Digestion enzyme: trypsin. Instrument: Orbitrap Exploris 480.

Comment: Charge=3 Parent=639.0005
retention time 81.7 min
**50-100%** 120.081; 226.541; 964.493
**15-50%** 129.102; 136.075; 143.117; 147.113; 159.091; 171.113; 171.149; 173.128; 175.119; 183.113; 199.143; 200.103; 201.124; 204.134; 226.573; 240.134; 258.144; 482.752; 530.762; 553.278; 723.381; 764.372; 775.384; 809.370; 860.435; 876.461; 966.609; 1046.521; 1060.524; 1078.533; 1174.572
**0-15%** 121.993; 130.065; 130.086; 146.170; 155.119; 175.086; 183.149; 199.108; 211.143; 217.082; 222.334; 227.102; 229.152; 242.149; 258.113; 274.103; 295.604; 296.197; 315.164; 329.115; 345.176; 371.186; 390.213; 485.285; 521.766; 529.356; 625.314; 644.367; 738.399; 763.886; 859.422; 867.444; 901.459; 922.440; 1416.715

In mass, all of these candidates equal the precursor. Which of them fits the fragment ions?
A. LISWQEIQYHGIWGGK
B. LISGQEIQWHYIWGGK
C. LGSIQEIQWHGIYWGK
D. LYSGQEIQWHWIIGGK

Answer: C (LGSIQEIQWHGIYWGK).

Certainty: 99%
Annotation: y1-18 at 129.102 | imm(W) at 159.091 | imm(Y) at 136.075 | b3-18 at 240.134 | y6 at 723.381 | y2 at 204.134 | b3 at 258.144 | y7 at 860.435 | b2 at 171.113 | y8 at 1046.521 | y12-17^2 at 764.372 | y1 at 147.113 | y4 at 553.278 | y9 at 1174.572 | a2 at 143.117 | y12-18^2 at 763.886 | y1-17 at 130.086 | y3 at 390.213 | y15^2 at 901.459 | y11 at 1416.715 | b11^2 at 625.314